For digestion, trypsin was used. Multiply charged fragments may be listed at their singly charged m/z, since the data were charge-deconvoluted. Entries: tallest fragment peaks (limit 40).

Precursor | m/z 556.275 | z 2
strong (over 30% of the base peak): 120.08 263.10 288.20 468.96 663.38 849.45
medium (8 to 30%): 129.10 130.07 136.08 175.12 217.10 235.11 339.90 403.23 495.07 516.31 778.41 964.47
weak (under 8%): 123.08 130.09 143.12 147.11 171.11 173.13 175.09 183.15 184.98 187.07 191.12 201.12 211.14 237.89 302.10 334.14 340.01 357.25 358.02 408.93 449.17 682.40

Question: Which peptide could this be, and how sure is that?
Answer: FDADFIDIR [99%]

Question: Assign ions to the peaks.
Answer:
120.08  F immonium
175.12  y1
187.07  int(DA)
235.11  a2
263.10  b2
288.20  y2
302.10  int(DAD)
334.14  b3
403.23  y3
449.17  b4
516.31  y4
663.38  y5
778.41  y6
849.45  y7
964.47  y8

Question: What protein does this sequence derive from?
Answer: V-type proton ATPase catalytic subunit A (LOC104219046, A0A1U7W155, Nicotiana sylvestris), residues 471 to 479; number of other genes with the same peptide: 2.